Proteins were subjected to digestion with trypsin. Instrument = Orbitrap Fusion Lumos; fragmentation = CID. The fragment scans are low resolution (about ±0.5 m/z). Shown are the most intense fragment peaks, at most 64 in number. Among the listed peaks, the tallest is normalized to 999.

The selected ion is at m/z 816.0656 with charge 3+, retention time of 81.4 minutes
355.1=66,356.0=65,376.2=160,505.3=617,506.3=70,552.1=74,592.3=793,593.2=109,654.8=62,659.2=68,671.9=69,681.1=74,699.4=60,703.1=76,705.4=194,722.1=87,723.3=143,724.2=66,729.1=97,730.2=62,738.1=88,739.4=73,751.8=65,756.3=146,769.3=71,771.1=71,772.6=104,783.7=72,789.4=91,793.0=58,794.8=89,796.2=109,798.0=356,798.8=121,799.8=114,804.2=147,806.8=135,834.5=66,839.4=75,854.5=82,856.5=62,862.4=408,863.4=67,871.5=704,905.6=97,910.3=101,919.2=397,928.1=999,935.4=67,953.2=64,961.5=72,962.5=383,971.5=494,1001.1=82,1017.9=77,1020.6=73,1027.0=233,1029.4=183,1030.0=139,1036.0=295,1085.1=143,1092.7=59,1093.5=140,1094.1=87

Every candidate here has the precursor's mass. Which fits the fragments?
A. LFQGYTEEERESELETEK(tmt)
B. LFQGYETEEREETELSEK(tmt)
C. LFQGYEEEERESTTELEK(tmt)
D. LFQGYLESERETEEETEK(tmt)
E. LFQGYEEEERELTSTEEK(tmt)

Answer: B
Totals of matched b and y ions: 13 for A, 21 for B, 12 for C, 13 for D and 12 for E.

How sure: 99%
Explained peaks:
mz,ion
376.2,y1
505.3,y2
506.3,y2 M+1
592.3,y3
593.2,y3 M+1
705.4,y4
756.3,b12++
798.0,b13-H2O++
804.2,y11++
806.8,b13++
834.5,y5
839.4,b7
862.4,b14-H2O++
871.5,b14++
919.2,y13++ or b15-H2O++
928.1,b15++
935.4,y6
962.5,b16-H2O++
971.5,b16++
1001.1,y14++
1027.0,b17-H2O++
1029.4,y15++
1036.0,b17++
1093.5,y16++